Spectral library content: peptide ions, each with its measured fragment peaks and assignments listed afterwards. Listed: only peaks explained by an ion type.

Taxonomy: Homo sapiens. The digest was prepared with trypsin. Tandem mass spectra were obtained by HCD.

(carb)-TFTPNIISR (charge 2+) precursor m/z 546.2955
86.097 <543> imm(L/I)
87.056 <59> imm(N)
117.066 <52> a1
120.081 <720> imm(F)
145.060 <111> b1
157.109 <19> y1-H2O
171.113 <22> internal TP-CO
173.129 <42> internal IS-CO
175.119 <62> y1
199.109 <21> internal TP
201.124 <45> internal IS
212.103 <56> internal PN
221.128 <260> internal FT-CO
249.124 <161> internal FT
262.148 <56> y2
274.118 <333> b2-H2O
292.130 <105> b2
325.187 <47> internal PNI
341.697 <24> y6-NH3^2+
350.211 <258> y6^2+
375.233 <94> y3
391.730 <136> y7-H2O^2+
393.180 <46> b3
400.736 <61> y7^2+
465.265 <116> y8-H2O^2+
488.317 <56> y4
537.284 <63> parent-H2O^2+
602.368 <72> y5
699.415 <999> y6
800.464 <230> y7
947.538 <147> y8
Assignment confidence: 99%